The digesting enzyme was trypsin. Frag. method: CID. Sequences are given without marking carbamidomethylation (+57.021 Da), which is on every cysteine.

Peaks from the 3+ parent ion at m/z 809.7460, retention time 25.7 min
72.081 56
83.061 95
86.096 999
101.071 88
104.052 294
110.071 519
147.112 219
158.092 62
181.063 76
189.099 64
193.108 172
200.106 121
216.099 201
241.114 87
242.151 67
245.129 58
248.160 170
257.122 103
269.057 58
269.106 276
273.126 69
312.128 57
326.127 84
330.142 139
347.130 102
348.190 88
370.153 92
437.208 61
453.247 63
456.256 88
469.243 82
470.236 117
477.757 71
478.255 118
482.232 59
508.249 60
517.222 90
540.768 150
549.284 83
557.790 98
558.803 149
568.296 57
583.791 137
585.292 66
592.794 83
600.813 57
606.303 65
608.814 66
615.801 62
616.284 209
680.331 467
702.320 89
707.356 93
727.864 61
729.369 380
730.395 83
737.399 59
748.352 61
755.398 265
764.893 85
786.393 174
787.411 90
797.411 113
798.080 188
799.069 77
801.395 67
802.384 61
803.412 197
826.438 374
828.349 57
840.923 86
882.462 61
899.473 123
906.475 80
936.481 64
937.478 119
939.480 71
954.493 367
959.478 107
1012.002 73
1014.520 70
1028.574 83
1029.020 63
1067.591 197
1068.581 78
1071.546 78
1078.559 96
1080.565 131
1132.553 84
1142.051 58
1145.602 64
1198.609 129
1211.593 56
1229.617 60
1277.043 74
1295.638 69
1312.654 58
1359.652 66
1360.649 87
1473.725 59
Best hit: HMTFVIGINTNMIQAGLEAHTK with an M+1 precursor - 80% or HMTFVIGIN(+0.98)TNMIQAGLEAHTK - 5%
Either deamidation, or the instrument picked a heavier isotope.
Fragment matches (top candidate): V immonium at 72.081, L/I immonium at 86.096, Q immonium at 101.071, M immonium at 104.052, H immonium at 110.071, y1 at 147.112, a2 at 241.114, internal IQ at 242.151, internal MI at 245.129, y2 at 248.160, internal QAG at 257.122, b2 at 269.106, internal NTN-H2O at 312.128, internal NTN at 330.142, internal TFV at 348.190, b3 at 370.153, y4 at 456.256, y9-NH3 2+ at 469.243, y9 2+ at 477.757, y9 2+ isotope at 478.255, b4 at 517.222, b10-NH3 2+ at 549.284, b10 2+ at 557.790, y5 at 585.292, b11-NH3 2+ at 606.303, b5 at 616.284, b12 2+ at 680.331, y13 2+ at 707.356, b13-H2O 2+ at 727.864, b6 at 729.369, y7-H2O at 737.399, y7 at 755.398, b7 at 786.393, prec-H2O 3+ at 803.412, y8 at 826.438, y16-NH3 2+ at 840.923, b8 at 899.473, y9-H2O at 936.481, y9-NH3 at 937.478, y9 at 954.493, y10 at 1067.591, y11 at 1198.609, b11-NH3 at 1211.593, y12-NH3 at 1295.638, y12 at 1312.654, b12 at 1359.652, b12 isotope at 1360.649